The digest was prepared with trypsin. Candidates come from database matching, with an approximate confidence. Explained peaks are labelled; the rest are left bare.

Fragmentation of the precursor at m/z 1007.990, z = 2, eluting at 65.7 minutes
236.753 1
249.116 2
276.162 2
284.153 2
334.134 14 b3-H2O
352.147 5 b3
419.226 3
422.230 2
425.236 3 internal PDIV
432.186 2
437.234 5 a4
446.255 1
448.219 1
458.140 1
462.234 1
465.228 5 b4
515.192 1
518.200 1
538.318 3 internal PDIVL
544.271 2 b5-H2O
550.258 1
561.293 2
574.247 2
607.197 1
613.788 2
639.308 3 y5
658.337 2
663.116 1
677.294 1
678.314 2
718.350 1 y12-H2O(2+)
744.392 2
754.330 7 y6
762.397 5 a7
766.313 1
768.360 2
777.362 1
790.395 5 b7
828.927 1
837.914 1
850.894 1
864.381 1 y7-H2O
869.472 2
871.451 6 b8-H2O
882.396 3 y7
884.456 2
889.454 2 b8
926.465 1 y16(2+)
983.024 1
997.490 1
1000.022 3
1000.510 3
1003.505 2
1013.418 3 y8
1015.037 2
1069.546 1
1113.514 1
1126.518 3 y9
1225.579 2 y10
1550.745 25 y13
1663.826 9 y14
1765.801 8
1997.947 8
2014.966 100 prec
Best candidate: YSTLPDIVLMQDNSYQK
Confidence in the match: secure
Theoretical neutral mass: 2013.9717 Da
Backbone bonds with an ion: 9 of 16
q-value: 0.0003
Peptide ends: one end was not made by the enzyme